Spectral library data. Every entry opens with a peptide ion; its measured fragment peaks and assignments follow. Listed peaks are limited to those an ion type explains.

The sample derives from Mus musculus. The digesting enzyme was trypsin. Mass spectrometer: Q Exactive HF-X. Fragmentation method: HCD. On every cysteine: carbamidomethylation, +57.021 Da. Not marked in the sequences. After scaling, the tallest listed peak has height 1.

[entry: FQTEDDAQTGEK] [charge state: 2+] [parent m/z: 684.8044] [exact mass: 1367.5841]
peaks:
101.071, int 0.059 <immonium Q>
120.081, int 1.000 <immonium F>
129.102, int 0.134 <y1-H2O>
130.087, int 0.053 <y1-NH3>
147.113, int 0.076 <y1>
259.108, int 0.260 <b2-NH3>
276.134, int 0.586 <b2>
333.178, int 0.092 <y3>
377.181, int 0.055 <b3>
434.225, int 0.189 <y4>
602.260, int 0.118 <y11-H2O++>
633.318, int 0.123 <y6>
675.798, int 0.122 <prec-H2O++>
748.343, int 0.067 <y7>
863.380, int 0.190 <y8>
992.412, int 0.166 <y9>
1075.447, int 0.059 <b10-H2O>
1093.463, int 0.773 <b10>
1204.491, int 0.059 <b11-H2O>
$$$$
ID confidence: probable